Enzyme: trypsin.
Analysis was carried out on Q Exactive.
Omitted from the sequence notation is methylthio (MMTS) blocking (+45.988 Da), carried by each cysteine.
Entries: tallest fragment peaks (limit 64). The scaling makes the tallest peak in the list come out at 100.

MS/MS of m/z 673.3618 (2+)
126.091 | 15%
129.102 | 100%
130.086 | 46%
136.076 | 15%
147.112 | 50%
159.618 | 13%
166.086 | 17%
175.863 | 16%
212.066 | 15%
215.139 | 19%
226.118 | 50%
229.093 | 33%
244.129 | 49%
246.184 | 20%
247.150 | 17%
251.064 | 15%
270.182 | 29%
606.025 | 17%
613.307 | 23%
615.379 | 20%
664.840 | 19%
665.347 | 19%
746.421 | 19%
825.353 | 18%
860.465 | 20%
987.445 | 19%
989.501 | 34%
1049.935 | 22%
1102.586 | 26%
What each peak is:
  147.11 y1
  246.18 y2
  615.38 y6
  746.42 y7
  860.47 y8
  989.50 y9
  1102.59 y10
  244.13 b2
  987.45 b9
  129.10 y1-H2O
  130.09 y1-NH3
  226.12 b2-H2O
  664.84 prec-NH3++
  665.35 prec-NH3++ isotope
Best hit: DKLENMGAQLVK
Confidence in the match: confident
Also possible: -
Calculated mass: 1344.7071 Da | Error: +1.4 ppm | Matched intensity: 63%